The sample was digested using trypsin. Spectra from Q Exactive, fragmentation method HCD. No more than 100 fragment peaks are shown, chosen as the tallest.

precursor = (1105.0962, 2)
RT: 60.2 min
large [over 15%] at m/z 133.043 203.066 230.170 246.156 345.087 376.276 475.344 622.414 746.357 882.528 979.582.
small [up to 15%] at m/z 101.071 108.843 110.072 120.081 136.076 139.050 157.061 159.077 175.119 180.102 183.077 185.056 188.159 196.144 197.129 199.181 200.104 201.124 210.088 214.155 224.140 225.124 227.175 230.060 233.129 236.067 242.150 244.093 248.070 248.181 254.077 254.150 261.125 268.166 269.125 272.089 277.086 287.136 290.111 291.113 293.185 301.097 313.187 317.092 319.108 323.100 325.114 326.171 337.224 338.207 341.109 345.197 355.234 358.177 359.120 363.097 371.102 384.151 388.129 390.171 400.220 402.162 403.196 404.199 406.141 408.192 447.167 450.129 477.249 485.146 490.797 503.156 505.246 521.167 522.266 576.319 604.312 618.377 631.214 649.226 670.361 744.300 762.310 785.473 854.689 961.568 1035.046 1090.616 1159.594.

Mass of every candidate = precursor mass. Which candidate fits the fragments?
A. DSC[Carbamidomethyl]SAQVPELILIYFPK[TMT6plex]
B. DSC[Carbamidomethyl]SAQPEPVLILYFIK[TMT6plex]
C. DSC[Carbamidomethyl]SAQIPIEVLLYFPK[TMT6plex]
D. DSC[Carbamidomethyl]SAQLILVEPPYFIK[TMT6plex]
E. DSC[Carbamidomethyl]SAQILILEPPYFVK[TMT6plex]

(E)

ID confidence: 99%
Fragment annotation:
376.276,y1
475.344,y2
622.414,y3
785.473,y4
882.528,y5
979.582,y6
203.066,b2
363.097,b3
450.129,b4
521.167,b5
649.226,b6
762.310,b7
1090.616,y7-18
185.056,b2-18
345.087,b3-18
503.156,b5-18
631.214,b6-18
744.300,b7-18
269.125,internal SAQ-18
287.136,internal SAQ
301.097,internal C[Carbamidomethyl]SA-18
313.187,internal AQI
319.108,internal C[Carbamidomethyl]SA
355.234,internal QIL
358.177,internal PPY
400.220,internal SAQI
406.141,internal SC[Carbamidomethyl]SA
408.192,internal PYF
447.167,internal C[Carbamidomethyl]SAQ
505.246,internal PPYF
604.312,internal PPYFV
101.071,imm Q
120.081,imm F
133.043,imm C(cam)
136.076,imm Y
230.170,whole tag